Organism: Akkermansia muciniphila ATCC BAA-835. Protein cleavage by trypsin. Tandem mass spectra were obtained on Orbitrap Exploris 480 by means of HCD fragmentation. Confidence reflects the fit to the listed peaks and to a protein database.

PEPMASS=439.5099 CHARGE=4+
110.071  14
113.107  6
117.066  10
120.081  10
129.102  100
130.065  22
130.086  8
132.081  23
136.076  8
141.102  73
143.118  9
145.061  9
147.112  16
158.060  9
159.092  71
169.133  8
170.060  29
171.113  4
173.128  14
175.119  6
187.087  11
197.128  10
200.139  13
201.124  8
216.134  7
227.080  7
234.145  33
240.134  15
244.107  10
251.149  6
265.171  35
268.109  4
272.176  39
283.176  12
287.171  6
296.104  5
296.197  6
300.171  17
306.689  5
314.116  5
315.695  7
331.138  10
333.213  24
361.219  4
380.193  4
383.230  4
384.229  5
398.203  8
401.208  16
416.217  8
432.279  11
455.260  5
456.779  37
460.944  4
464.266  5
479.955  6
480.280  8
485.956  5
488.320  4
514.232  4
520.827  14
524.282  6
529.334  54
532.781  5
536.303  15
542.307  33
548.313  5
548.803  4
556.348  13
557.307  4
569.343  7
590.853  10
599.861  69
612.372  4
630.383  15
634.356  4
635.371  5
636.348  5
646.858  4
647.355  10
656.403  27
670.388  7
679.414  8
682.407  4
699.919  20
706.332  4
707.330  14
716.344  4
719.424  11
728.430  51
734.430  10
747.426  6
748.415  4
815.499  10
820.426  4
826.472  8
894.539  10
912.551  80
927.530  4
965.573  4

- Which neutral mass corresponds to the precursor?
  It is 1754.010 Da, since (m/z − 1.00728) × 4 gives that value.

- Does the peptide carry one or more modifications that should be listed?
  No modifications to list.

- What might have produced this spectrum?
  IWGSLSAKPGKTPVVSK
Match confidence: very strong
Alternatives: none found

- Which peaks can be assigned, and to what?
  y1 at 147.112 | y2 at 234.145 | y3 at 333.213 | y4 at 432.279 | y5 at 529.334 | y5++ at 265.171 | y6 at 630.383 | y6++ at 315.695 | y8 at 815.499 | y9 at 912.551 | y9++ at 456.779 | y10++ at 520.827 | y11++ at 556.348 | y12++ at 599.861 | y13++ at 656.403 | y14++ at 699.919 | y15++ at 728.430 | y15+++ at 485.956 | b2 at 300.171 | b5 at 557.307 | y1-H2O at 129.102 | y1-NH3 at 130.086 | y2-H2O at 216.134 | y6-H2O at 612.372 | y6-H2O++ at 306.689 | y9-H2O at 894.539 | y12-H2O++ at 590.853 | y15-H2O++ at 719.424 | a2 at 272.176 | internal-GS-CO at 117.066 | internal-GS at 145.061 | internal-PV-CO at 169.133 | internal-SL-CO at 173.128 | internal-PV at 197.128 | internal-AK at 200.139 | internal-SL at 201.124 | internal-WG at 244.107 | internal-KPG at 283.176 | internal-SAK at 287.171 | internal-PVV at 296.197 | internal-WGS at 331.138 | internal-PVVS at 383.230 | imm W at 159.092

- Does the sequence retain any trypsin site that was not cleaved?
  The enzyme failed to cut after K11, giving a count of 1.